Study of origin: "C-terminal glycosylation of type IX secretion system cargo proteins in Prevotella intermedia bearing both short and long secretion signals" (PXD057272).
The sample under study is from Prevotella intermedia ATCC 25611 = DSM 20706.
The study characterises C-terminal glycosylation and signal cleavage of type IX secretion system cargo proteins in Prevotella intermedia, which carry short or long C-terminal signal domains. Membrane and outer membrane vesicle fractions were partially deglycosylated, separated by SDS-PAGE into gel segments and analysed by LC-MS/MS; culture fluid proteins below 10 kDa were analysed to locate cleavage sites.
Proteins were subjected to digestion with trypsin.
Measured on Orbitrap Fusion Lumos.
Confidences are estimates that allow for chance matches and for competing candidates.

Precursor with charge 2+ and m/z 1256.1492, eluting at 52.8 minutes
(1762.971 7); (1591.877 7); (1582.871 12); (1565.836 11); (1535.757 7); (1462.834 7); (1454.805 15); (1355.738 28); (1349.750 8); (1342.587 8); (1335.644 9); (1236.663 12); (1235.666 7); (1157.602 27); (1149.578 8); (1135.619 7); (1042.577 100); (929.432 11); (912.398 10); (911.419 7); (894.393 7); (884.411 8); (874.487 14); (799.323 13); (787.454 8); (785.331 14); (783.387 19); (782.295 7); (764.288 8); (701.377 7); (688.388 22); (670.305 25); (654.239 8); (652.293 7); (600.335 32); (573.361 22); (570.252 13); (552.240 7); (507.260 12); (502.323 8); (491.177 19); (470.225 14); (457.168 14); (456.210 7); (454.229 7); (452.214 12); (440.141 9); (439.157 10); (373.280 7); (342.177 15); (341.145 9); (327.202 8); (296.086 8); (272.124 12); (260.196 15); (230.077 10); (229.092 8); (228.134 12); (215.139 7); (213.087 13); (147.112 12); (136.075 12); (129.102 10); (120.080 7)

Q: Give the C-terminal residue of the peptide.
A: Lysine (K)

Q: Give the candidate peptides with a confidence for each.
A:
1. NDGSTINNIQVVVDPASVDAEILK	high

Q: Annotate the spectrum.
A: y1-H2O at 129.102; y1 at 147.112; DP internal at 213.087; TI internal at 215.139; IN internal at 228.134; NN internal at 229.092; b2 at 230.077; y2 at 260.196; QVV internal at 327.202; INN internal at 342.177; y3 at 373.280; b5-H2O at 457.168; PASVD internal at 470.225; y4 at 502.323; b6-H2O at 570.252; y5 at 573.361; y6 at 688.388; y7 at 787.454; b8-NH3 at 799.323; y8 at 874.487; b9-H2O at 911.419; b9-NH3 at 912.398; b9 at 929.432; y10 at 1042.577; y11 at 1157.602; y13 at 1355.738; y14 at 1454.805; y15-NH3 at 1565.836; y15 at 1582.871

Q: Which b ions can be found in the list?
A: b2 and b9.